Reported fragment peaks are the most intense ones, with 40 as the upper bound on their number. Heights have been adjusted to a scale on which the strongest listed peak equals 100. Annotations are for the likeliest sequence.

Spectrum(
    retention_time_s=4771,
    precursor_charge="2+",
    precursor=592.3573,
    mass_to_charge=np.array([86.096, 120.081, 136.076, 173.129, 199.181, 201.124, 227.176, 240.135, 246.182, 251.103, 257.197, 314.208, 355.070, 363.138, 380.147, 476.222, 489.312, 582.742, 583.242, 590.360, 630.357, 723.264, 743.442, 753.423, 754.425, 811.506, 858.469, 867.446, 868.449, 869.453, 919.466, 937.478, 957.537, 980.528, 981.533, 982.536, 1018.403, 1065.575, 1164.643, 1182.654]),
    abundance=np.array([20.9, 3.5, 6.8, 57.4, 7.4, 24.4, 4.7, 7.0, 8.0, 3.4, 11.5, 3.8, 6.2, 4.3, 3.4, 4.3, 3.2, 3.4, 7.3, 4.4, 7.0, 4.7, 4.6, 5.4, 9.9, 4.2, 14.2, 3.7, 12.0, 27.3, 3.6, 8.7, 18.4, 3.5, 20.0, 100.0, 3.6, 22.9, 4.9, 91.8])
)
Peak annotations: 630.357 y6 | 743.442 y7 | 858.469 y8 | 957.537 y9 | 227.176 b2 | 811.506 b7 | 199.181 a2 | 86.096 Imm-L/I
Call: LLVDLTRPSGL - good
PTMs: none
Monoisotopic mass: 1182.6972 Da
Precursor error: +2.4 ppm
Explained intensity: 14%
Cleavages seen: 5 of 10
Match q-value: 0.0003
Source protein: Condensin complex subunit 3 (NCAPG, Q9BPX3)
Residues: 801-811
Protein's organism: Homo sapiens
Stretches of unproven order: T6-R7, P8-L11

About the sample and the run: The sample originates from Homo sapiens. The sample: run type: fraction series; strain: SK-N-MC expressing HLA-A*02:01; material: cells; health: Ewing sarcoma; treatment: untreated; extract: HLA class I peptides (bb7.2 immunoprecipitation); fraction: 7. Keep in mind that nobody digested this sample with a protease before measuring it. MS instrument: Orbitrap Fusion.